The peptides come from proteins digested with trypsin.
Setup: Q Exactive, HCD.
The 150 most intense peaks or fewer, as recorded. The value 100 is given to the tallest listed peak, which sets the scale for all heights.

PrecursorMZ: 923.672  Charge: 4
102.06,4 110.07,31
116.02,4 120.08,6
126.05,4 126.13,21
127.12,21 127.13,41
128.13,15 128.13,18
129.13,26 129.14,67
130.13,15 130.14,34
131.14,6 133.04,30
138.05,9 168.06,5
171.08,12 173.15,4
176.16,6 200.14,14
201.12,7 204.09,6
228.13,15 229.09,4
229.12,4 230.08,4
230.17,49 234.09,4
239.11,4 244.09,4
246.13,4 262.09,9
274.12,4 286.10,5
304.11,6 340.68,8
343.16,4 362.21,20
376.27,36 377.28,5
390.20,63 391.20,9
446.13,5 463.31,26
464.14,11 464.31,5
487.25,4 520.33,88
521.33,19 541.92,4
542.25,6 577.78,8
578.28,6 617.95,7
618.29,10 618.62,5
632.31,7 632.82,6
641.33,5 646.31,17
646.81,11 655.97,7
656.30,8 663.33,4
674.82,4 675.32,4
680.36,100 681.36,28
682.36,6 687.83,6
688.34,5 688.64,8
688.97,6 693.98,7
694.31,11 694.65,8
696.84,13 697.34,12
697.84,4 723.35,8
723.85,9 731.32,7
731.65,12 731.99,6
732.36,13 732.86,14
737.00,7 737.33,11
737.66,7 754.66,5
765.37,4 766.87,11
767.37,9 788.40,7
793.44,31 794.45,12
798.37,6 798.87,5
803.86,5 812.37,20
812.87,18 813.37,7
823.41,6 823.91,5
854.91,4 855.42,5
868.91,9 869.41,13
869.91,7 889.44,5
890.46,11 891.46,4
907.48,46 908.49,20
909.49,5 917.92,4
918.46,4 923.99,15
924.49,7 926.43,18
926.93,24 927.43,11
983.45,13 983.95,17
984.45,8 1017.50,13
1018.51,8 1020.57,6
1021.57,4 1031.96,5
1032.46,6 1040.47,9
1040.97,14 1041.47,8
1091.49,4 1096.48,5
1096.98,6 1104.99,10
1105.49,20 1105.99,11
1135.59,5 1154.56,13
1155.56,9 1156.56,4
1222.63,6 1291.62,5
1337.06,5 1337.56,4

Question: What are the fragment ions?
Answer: 376.27 y(1) +K(+229.16), 463.31 y(2) +S, 520.33 y(3) +G, 680.36 y(4) +C(+57.02), 340.68 y(4) 2+, 793.44 y(5) +L, 907.48 y(6) +N, 1020.57 y(7) +I, 1135.59 y(8) +D, 1222.63 y(9) +S, 390.20 b(1) +(+229.16)-C(+57.02), 487.25 b(2) +P, 641.33 b(4) +PG, 788.40 b(5) +F, 889.44 b(6) +T, 1017.50 b(7) +Q, 1154.56 b(8) +H, 577.78 b(8) 2+, 1291.62 b(9) +H, 646.31 b(9) 2+, 696.84 b(10) 2+ +T, 732.36 b(11) 2+ +A, 812.37 b(12) 2+ +C(+57.02), 541.92 b(12) 3+, 868.91 b(13) 2+ +I, 926.43 b(14) 2+ +D, 617.95 b(14) 3+, 983.45 b(15) 2+ +N, 655.97 b(15) 3+, 1040.47 b(16) 2+ +N, 693.98 b(16) 3+, 1104.99 b(17) 2+ +E, 737.00 b(17) 3+, 663.33 y(4)-NH3, 890.46 y(6)-NH3, 687.83 b(10)-H2O 2+, 723.35 b(11)-H2O 2+, 803.86 b(12)-NH3 2+, 1031.96 b(16)-NH3 2+, 1096.48 b(17)-NH3 2+, 362.21 a(1), 200.14 int. IN-CO, 201.12 int. ID-CO, 228.13 int. IN, 229.09 int. NN, 229.12 int. ID, 230.08 int. DN, 234.09 int. C(+57.02)T-CO, 239.11 int. HT, 244.09 int. NE, 246.13 int. C(+57.02)I-CO, 262.09 int. C(+57.02)T, 274.12 int. C(+57.02)I, 286.10 int. TSD-H2O, 304.11 int. TSD, 343.16 int. IDN, 464.14 int. C(+57.02)TSD, 102.06 imm E, 110.07 imm H, 120.08 imm F, 133.04 imm C(cam), 230.17 cleaved tag, 126.13 reporter, 127.12 reporter, 127.13 reporter, 128.13 reporter, 128.13 reporter, 129.13 reporter, 129.14 reporter, 130.13 reporter, 130.14 reporter, 131.14 reporter, 377.28 y(1) 13C, 391.20 b(1) 13C, 464.31 y(2) 13C, 521.33 y(3) 13C, 542.25 b(12) 3+ 13C, 578.28 b(8) 2+ 13C, 618.29 b(14) 3+ 13C, 618.62 b(14) 3+ 13C2, 646.81 b(9) 2+ 13C, 656.30 b(15) 3+ 13C, 681.36 y(4) 13C, 682.36 y(4) 13C2, 688.34 b(10)-H2O 2+ 13C, 694.31 b(16) 3+ 13C, 694.65 b(16) 3+ 13C2, 697.34 b(10) 2+ 13C, 697.84 b(10) 2+ 13C2, 723.85 b(11)-H2O 2+ 13C, 732.86 b(11) 2+ 13C, 737.33 b(17) 3+ 13C, 737.66 b(17) 3+ 13C2, 794.45 y(5) 13C, 812.87 b(12) 2+ 13C, 813.37 b(12) 2+ 13C2, 869.41 b(13) 2+ 13C, 869.91 b(13) 2+ 13C2, 891.46 y(6)-NH3 13C, 908.49 y(6) 13C, 909.49 y(6) 13C2, 926.93 b(14) 2+ 13C, 927.43 b(14) 2+ 13C2, 983.95 b(15) 2+ 13C, 984.45 b(15) 2+ 13C2, 1018.51 b(7) 13C, 1021.57 y(7) 13C, 1032.46 b(16)-NH3 2+ 13C, 1040.97 b(16) 2+ 13C, 1041.47 b(16) 2+ 13C2, 1096.98 b(17)-NH3 2+ 13C, 1105.49 b(17) 2+ 13C, 1105.99 b(17) 2+ 13C2, 1155.56 b(8) 13C, 1156.56 b(8) 13C2

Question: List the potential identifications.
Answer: (+229.16)-C(+57.02)PPGFTQHHTAC(+57.02)IDNNEC(+57.02)TSDINLC(+57.02)GSK(+229.16)
Confidence in the match: near certain

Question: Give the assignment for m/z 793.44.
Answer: It is y(5) at m/z 793.44: the last 5 residues (LCGSK), charge 1+.